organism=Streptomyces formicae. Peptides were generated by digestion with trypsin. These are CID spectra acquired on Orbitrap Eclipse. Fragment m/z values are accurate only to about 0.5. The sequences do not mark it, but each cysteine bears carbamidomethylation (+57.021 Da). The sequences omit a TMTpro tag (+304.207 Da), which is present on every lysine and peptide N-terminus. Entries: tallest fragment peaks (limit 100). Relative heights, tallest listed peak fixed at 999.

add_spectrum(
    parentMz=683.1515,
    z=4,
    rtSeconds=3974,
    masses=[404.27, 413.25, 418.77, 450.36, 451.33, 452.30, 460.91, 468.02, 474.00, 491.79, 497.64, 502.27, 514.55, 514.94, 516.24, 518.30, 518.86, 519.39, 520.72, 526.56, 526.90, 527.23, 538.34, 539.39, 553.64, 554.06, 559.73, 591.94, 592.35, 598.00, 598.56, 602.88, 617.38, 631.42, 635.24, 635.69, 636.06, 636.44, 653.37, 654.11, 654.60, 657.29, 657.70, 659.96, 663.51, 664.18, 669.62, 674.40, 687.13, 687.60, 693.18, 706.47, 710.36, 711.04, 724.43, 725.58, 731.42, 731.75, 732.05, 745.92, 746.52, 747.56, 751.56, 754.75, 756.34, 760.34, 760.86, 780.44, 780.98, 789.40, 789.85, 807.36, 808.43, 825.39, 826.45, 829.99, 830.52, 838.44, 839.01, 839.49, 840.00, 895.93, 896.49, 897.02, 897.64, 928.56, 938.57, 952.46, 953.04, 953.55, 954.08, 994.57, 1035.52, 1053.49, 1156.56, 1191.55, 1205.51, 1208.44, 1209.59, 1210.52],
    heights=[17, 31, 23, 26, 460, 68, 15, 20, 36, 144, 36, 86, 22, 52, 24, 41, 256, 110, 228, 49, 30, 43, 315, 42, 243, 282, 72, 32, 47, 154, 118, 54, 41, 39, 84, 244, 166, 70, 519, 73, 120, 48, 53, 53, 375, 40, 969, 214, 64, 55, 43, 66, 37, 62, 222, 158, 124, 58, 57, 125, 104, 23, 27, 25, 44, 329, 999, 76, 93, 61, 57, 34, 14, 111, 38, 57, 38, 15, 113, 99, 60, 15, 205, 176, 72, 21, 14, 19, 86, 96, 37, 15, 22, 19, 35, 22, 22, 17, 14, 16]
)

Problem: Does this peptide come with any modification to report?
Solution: None to report.

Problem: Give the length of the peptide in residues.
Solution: It contains 19 residues.

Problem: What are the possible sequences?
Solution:
  KVTVPAGGTASVDLTADSK (near certain)

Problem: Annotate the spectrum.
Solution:
- y3, 653.37
- y1, 451.33
- y2, 538.34
- b4 2+, 518.86
- y4, 724.43
- b13 2+, 896.49
- b10 2+, 745.92
- y5, 825.39
- b14 2+, 953.55
- y1 isotope, 452.30
- y2 isotope, 539.39
- y5 isotope, 826.45
- y7-H2O, 1035.52